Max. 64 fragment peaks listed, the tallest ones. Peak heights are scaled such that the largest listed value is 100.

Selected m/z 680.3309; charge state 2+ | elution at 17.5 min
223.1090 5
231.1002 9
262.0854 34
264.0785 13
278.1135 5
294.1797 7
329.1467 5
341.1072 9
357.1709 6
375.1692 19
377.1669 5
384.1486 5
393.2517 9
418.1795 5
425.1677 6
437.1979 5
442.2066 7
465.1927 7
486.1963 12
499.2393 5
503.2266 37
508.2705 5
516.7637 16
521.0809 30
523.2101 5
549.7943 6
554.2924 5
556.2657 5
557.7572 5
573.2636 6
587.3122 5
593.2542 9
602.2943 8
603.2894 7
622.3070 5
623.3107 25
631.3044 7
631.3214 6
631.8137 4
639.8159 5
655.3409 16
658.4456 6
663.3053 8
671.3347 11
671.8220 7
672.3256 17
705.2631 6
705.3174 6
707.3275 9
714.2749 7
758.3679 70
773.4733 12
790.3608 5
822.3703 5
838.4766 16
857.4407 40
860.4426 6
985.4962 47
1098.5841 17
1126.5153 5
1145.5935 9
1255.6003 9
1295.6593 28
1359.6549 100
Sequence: NM[Oxidation]IQVSYDVFK (confident)
Bond coverage: 9 of 10
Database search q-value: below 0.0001
Neutral mass: 1358.647 Da
Stretches of unproven order: F10-K11
Fragment ions: [(262.0854, "b2+"), (294.1797, "y2+"), (375.1692, "b3+"), (393.2517, "y3+"), (486.1963, "b4-NH3+"), (503.2266, "b4+"), (508.2705, "y4+"), (549.7943, "y9++"), (602.2943, "b5+"), (623.3107, "y10++"), (671.3347, "y5+"), (671.8220, "p-NH3++"), (758.3679, "y6+"), (857.4407, "y7+"), (985.4962, "y8+"), (1098.5841, "y9+"), (1359.6549, "p+")]

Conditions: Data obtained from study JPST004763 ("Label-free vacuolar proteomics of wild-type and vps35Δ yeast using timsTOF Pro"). Derived from Saccharomyces cerevisiae. Sample conditions: strain: BY4741; material: isolated vacuoles; genotype: wild type; time: stationary phase. Cleavage enzyme: trypsin. These spectra were measured on timsTOF Pro.